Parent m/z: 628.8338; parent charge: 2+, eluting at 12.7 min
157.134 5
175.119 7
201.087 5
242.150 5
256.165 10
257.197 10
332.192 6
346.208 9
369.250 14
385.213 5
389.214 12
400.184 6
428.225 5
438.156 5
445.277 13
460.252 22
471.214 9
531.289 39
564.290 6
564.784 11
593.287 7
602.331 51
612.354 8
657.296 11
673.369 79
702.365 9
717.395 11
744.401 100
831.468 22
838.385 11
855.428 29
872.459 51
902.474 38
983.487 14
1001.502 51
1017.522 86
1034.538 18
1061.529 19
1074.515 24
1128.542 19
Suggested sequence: LAAEQAAAAAGGGAK (confidence 99%)
Modified residues: none; Elemental formula: C52H89N17O19; Calculated monoisotopic mass: 1255.6521 Da; Error: +0.8 ppm; Explained intensity: 57%; Backbone bonds with an ion: 9 of 14; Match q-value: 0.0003; Protein match: Uncharacterized protein (CHLRE_08g370601v5, A0A2K3DH93); Location: 819-833; Organism: Chlamydomonas reinhardtii; Precursor neutral mass: 1255.653 Da
Explained peaks: a2 157.134, internal-AE 201.087, b3 256.165, y4 332.192, b4 385.213, y5 389.214, internal-AAEQ 400.184, y11-NH3++ 428.225, y6 460.252, y7 531.289, y8 602.331, y9 673.369, y10 744.401, y11-NH3 855.428, y11 872.459, y12-H2O 983.487, y12 1001.502

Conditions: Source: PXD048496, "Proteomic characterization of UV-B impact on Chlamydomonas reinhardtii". Sample from Chlamydomonas reinhardtii. The sample: material: cells, membrane-enriched pellet; treatment: control (UV-B blocked); time: 16 h; medium: High Salt Medium. The sample was digested using trypsin. Spectra from Q Exactive HF.